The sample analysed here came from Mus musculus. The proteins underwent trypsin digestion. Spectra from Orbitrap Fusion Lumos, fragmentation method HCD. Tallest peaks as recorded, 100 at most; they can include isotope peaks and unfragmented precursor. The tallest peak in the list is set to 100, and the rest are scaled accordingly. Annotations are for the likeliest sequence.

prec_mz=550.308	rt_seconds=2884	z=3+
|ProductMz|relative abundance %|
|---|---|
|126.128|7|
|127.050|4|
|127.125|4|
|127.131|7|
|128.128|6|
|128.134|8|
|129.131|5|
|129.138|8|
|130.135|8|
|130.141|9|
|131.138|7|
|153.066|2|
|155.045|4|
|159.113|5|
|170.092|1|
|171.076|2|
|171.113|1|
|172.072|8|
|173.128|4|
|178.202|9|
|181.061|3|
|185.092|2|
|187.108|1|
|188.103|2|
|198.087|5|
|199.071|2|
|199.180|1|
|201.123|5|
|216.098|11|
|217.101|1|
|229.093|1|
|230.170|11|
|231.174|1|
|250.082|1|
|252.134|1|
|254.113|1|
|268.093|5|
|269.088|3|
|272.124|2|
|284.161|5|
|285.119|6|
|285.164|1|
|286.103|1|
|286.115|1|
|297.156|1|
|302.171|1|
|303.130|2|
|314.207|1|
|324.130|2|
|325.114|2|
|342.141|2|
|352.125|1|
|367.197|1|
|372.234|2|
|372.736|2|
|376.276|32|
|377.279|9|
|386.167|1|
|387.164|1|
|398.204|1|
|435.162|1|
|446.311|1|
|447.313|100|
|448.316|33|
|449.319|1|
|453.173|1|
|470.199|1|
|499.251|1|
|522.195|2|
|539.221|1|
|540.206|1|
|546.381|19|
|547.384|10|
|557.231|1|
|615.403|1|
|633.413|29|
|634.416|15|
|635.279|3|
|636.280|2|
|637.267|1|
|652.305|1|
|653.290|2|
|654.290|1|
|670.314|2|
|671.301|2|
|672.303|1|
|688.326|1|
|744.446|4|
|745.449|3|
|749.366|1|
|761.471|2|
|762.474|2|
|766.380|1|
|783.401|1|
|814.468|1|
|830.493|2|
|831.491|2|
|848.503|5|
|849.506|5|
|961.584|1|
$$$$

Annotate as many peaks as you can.
y1 +K[TMT6plex] (376.276) | y2 +A (447.313) | y3 +V (546.381) | y4 +S (633.413) | y5 +Q (761.471) | y6 +S (848.503) | y7 +L (961.584) | b2 +GN (172.072) | b3 +N (286.115) | b4 +T (387.164) | b7 +TSL (688.326) | y4-H2O (615.403) | y5-NH3 (744.446) | y5-H2O(2+) (372.234) | y6-H2O (830.493) | b2-NH3 (155.045) | b3-NH3 (269.088) | b5-H2O (470.199) | b6-H2O (557.231) | b7-H2O (670.314) | b7-NH3 (671.301) | b8-H2O (783.401) | SV-CO internal (159.113) | VA internal (171.113) | SL-CO internal (173.128) | SV internal (187.108) | NT-CO internal (188.103) | NT-H2O internal (198.087) | SL internal (201.123) | NT internal (216.098) | NN internal (229.093) | TSL-H2O internal (284.161) | SQS-H2O internal (285.119) | TSL internal (302.171) | SQS internal (303.130) | SLL internal (314.207) | cleaved tag (230.170) | reporter ion (126.128) | reporter ion (127.125) | reporter ion (127.131) | reporter ion (128.128) | reporter ion (128.134) | reporter ion (129.131) | reporter ion (129.138) | reporter ion (130.135) | reporter ion (130.141) | reporter ion (131.138) | NT internal isotope (217.101) | cleaved tag isotope (231.174) | TSL-H2O internal isotope (285.164) | y1 isotope (377.279) | y2 isotope (448.316) | y2 2nd isotope (449.319) | y3 isotope (547.384) | y4 isotope (634.416) | b7-NH3 isotope (672.303) | y5-NH3 isotope (745.449) | y6-H2O isotope (831.491) | y6 isotope (849.506)

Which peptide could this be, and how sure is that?
1. GNNTTSLLSQSVAK[TMT6plex]	99%